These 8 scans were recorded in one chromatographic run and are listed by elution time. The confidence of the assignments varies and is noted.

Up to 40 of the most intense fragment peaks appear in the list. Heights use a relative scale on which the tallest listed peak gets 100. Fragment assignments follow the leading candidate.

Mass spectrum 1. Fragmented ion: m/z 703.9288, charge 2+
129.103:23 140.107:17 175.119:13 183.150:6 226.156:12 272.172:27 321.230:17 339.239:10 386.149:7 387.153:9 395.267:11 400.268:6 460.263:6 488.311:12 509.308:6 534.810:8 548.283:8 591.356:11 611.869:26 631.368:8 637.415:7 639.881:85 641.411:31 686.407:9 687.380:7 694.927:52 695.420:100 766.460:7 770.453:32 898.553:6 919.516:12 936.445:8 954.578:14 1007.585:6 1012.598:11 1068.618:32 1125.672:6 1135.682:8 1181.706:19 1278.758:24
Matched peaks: 175.119 is y1; 272.172 is y2; 400.268 is y3; 641.411 is y5; 770.453 is y6; 954.578 is y7; 1068.618 is y8; 534.810 is y8++; 1181.706 is y9; 591.356 is y9++; 1278.758 is y10; 639.881 is y10++; 226.156 is b2; 339.239 is b3; 1007.585 is b8; 1135.682 is b9; 631.368 is y10-NH3++; 321.230 is b3-H2O; 694.927 is precursor-H2O++; 695.420 is precursor-NH3++; 509.308 is PLNK(prop) internal
Candidate: KPLNK(prop)EGK(prop)KPR - 85%
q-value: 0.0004
Order not shown by the fragments: G7-K8

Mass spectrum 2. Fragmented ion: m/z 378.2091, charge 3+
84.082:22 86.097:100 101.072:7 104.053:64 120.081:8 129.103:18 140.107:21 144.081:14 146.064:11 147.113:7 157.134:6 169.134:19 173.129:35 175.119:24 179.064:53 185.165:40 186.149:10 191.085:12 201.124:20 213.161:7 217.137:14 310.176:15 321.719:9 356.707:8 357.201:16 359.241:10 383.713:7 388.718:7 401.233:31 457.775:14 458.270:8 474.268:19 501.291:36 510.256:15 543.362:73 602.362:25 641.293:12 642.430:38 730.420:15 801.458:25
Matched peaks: 175.119 is y1; 474.268 is y3; 602.362 is y4; 730.420 is y5; 801.458 is y6; 401.233 is y6++; 457.775 is y7++; 501.291 is y8++; 356.707 is y5-H2O++; 357.201 is y5-NH3++; 191.085 is a2; 173.129 is SL-CO internal; 201.124 is SL internal; 84.082 is K-NH3 immonium; 86.097 is L/I immonium; 101.072 is Q immonium; 104.053 is M immonium
Candidate: MSLAQKK(prop)DR - 85%
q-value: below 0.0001
Order not shown by the fragments: K7-D8

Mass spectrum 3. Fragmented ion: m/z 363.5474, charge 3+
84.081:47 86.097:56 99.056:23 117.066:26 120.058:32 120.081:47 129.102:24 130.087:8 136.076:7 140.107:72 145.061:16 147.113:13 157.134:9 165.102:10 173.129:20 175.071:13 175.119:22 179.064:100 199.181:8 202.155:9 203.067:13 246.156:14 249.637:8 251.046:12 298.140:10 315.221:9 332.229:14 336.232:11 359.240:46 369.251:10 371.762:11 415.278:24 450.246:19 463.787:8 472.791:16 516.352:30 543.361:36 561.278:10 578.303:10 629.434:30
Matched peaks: 147.113 is y1; 332.229 is y3; 516.352 is y4; 629.434 is y5; 315.221 is y5++; 371.762 is y6++; 415.278 is y7++; 472.791 is y8++; 145.061 is b2; 129.102 is y1-H2O; 130.087 is y1-NH3; 463.787 is y8-H2O++; 117.066 is a2; 84.081 is K-NH3 immonium; 86.097 is L/I immonium
Candidate: GSDSLIK(prop)GKK - 85%
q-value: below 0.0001
Order not shown by the fragments: G1-S2, G8-K9

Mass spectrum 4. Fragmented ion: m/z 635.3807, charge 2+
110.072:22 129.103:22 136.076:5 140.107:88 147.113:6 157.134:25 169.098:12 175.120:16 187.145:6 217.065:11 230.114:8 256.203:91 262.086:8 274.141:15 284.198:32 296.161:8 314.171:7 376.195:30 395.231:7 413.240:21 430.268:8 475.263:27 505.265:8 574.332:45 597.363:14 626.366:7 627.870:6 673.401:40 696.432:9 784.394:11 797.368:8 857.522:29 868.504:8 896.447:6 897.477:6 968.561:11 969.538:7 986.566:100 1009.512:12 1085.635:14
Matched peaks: 175.120 is y1; 376.195 is y3; 475.263 is y4; 574.332 is y5; 673.401 is y6; 857.522 is y7; 986.566 is y8; 1085.635 is y9; 284.198 is b2; 413.240 is b3; 597.363 is b4; 696.432 is b5; 968.561 is y8-H2O; 969.538 is y8-NH3; 395.231 is b3-H2O; 157.134 is a1; 256.203 is a2; 296.161 is EK(prop)-H2O internal; 314.171 is EK(prop) internal
Candidate: K(prop)VEK(prop)VVVSNR - 85%
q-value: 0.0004
Order not shown by the fragments: S8-N9

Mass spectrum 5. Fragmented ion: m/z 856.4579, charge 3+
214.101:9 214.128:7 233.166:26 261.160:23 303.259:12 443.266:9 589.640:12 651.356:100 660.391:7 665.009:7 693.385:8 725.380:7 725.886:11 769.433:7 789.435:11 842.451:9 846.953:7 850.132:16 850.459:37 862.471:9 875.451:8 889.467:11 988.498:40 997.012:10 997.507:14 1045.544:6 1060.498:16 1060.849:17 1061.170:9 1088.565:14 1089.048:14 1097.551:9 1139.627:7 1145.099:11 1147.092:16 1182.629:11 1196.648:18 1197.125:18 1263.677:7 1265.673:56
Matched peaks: 660.391 is y6; 789.435 is y7; 651.356 is y12++; 997.012 is y18++; 261.160 is b2; 1265.673 is b11; 889.467 is b16++; 1147.092 is b21++; 1196.648 is b22++; 875.451 is y16-NH3++; 988.498 is y18-NH3++; 1088.565 is y20-NH3++; 1145.099 is y21-NH3++; 443.266 is b4-H2O; 233.166 is a2; 850.132 is precursor-H2O+++; 850.459 is precursor-NH3+++; 997.507 is y18++ 13C
Candidate: FLLSLPEHRGDAAVRDELMAAVR via the M+1 peak - 90%
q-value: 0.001
Order not shown by the fragments: F1-L2, L3-L5, P6-D11, A12-D16, L18-A21

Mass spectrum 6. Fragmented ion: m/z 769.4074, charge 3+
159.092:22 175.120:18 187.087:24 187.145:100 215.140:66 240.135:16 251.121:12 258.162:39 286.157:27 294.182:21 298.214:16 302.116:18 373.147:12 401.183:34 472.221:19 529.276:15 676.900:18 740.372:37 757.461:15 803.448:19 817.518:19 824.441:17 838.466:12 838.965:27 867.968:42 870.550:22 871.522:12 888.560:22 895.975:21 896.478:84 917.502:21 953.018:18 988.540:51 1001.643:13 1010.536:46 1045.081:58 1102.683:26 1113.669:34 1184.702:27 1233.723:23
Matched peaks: 817.518 is y6; 1001.643 is y8; 1102.683 is y9; 1233.723 is y10; 824.441 is y14++; 867.968 is y15++; 917.502 is y16++; 953.018 is y17++; 1010.536 is y18++; 286.157 is b2; 401.183 is b3; 472.221 is b4; 871.522 is y7-NH3; 258.162 is a2; 159.092 is W immonium
Candidate: VWDAVSGDELMTLAHK(prop)HIVK via the M+1 peak - 35%

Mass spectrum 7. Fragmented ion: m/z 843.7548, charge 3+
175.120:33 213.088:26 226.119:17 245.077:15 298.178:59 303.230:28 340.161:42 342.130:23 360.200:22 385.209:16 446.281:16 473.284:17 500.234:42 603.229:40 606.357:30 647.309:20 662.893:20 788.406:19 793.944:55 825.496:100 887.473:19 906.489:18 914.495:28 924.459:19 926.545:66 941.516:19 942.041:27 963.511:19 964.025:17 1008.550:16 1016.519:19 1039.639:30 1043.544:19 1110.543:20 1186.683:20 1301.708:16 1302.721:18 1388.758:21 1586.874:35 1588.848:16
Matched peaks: 603.229 is y5; 446.281 is b4; 606.357 is b10++; 662.893 is b11++; 1586.874 is b13; 793.944 is b13++; 906.489 is b15++; 963.511 is b16++; 245.077 is y2-NH3; 340.161 is PQN internal; 342.130 is PDE internal
Candidate: KGLFPFTHVK(prop)IFDPQNPDENE via the M+1 peak - 40%

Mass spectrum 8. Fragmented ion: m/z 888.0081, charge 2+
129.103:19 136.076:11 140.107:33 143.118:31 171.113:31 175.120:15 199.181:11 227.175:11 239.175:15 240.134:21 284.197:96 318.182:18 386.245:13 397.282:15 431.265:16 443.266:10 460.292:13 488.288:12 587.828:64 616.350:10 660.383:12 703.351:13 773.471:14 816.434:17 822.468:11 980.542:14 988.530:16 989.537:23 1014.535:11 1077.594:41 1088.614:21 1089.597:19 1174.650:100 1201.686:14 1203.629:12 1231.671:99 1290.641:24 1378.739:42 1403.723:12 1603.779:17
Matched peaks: 822.468 is y7; 980.542 is y9; 1077.594 is y10; 1174.650 is y11; 587.828 is y11++; 1231.671 is y12; 1378.739 is y13; 171.113 is b2; 284.197 is b3; 397.282 is b4; 129.103 is y1-H2O; 143.118 is a2; 199.181 is IL-CO internal; 227.175 is IL internal; 318.182 is LFG internal; 431.265 is LLFG internal; 136.076 is Y immonium
Candidate: GILLFGPPGTGK(prop)SYLAK - 75%; or GILLFGPPGTGKSYLAK(prop) - 10%
Positional isomers that this scan does not fully resolve.

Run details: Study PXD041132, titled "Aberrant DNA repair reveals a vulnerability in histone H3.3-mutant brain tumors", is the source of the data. Sample organism: Homo sapiens. The enzyme used for digestion was trypsin. These are HCD spectra acquired on Q Exactive HF.